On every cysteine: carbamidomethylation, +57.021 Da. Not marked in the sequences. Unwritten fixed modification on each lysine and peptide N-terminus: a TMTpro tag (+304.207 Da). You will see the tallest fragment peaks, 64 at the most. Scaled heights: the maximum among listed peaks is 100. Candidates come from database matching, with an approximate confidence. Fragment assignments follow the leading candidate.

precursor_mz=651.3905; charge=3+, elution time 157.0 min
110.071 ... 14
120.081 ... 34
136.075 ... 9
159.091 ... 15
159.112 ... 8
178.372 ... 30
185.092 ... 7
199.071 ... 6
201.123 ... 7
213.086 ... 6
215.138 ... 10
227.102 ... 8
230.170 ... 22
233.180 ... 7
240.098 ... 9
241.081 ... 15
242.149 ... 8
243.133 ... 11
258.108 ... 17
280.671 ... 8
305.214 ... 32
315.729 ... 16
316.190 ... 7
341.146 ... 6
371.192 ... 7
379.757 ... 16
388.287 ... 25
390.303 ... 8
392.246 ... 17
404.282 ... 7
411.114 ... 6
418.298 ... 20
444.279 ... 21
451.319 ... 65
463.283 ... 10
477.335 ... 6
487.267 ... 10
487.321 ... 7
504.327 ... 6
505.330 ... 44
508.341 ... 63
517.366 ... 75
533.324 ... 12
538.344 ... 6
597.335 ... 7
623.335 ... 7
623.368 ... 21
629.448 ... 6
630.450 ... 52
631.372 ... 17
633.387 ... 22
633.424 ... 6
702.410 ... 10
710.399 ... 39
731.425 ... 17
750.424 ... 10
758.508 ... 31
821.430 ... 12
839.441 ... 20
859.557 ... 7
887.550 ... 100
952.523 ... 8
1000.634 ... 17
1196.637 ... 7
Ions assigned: y1 at 451.319; y2 at 508.341; y3 at 623.368; y4 at 710.399; y5 at 839.441; y6 at 952.523; b1 at 418.298; b2 at 517.366; b3 at 630.450; b4 at 758.508; b5 at 887.550; b6 at 1000.634; y5-H2O at 821.430; a1 at 390.303; a5 at 859.557; internal EI-CO at 215.138; internal QE-H2O at 240.098; internal LQ at 242.149; internal EI at 243.133; internal QE at 258.108; internal LQE at 371.192; whole tag at 305.214
Sequence: LVLQEILESDGK (very high)
Mods: only the fixed ones
Precursor error: +0.5 ppm
Matched intensity: 54%
Bond coverage: 11 of 11
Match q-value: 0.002
Protein: PDZ and LIM domain protein 1 (Pdlim1, O70400)
Location: 215-226
Observed mass: 1951.150 Da
Peptide ends: one end was not made by the enzyme
Order taken from the database: none

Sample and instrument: Sample source (organism): Mus musculus. Pancreas ground under liquid nitrogen, lysed with SDC, S-trap tryptic digestion, TMTpro 16-plex labelling, Fe-NTA phosphopeptide enrichment, nanoLC Orbitrap Fusion Lumos with FAIMS, DDA hrMS2. The sample: material: pancreas tissue; extract: phosphopeptide enrichment (Fe-NTA). The proteins had been digested by trypsin. Mass spectrometer: Orbitrap Fusion Lumos. Fragmentation method: HCD.